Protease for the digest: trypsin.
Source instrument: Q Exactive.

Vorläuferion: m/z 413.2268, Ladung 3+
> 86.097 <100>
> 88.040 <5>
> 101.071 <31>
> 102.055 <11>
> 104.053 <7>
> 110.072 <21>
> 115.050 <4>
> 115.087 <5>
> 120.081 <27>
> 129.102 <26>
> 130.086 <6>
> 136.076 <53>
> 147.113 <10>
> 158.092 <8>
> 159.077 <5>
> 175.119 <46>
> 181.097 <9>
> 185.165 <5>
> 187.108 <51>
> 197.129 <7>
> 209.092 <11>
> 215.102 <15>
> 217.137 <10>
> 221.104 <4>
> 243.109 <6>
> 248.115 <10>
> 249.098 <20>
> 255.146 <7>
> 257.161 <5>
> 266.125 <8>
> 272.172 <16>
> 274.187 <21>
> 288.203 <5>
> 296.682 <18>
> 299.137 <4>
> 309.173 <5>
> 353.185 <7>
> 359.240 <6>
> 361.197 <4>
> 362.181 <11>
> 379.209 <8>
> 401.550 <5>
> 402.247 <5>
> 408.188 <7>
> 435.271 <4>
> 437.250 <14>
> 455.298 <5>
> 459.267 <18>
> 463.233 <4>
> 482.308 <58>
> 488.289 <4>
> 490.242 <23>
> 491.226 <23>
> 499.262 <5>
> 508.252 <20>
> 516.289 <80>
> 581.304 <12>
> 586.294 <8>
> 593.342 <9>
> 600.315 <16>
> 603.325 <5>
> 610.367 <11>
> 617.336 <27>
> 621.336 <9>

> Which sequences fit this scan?
QHLEITGGQVR (secure)

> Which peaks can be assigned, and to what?
86.097 (imm L/I) | 101.071 (a1) | 102.055 (imm E) | 110.072 (imm H) | 115.050 (int GG) | 158.092 (y1-NH3) | 159.077 (int TG) | 175.119 (y1) | 243.109 (int GGQ) | 248.115 (b2-H2O) | 249.098 (b2-NH3) | 257.161 (y2-NH3) | 266.125 (b2) | 274.187 (y2) | 309.173 (y6 2+) | 353.185 (b6-NH3 2+) | 361.197 (b3-H2O) | 362.181 (b3-NH3) | 379.209 (b3) | 402.247 (y3) | 459.267 (y4) | 490.242 (b4-H2O) | 491.226 (b4-NH3) | 499.262 (y5-NH3) | 508.252 (b4) | 516.289 (y5) | 593.342 (a5) | 600.315 (y6-NH3) | 603.325 (b5-H2O) | 617.336 (y6) | 621.336 (b5)

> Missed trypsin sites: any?
The peptide contains none.

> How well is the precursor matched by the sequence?
The theoretical value, m/z 413.2264, yields a relative error of +0.9 ppm.

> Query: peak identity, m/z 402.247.
m/z 402.247, ion y3, the last 3 residues (QVR), charge 1+.

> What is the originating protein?
Glutamine--tRNA ligase (QARS1, P47897, Homo sapiens), residues 255 to 265; number of other genes with the same peptide: 1.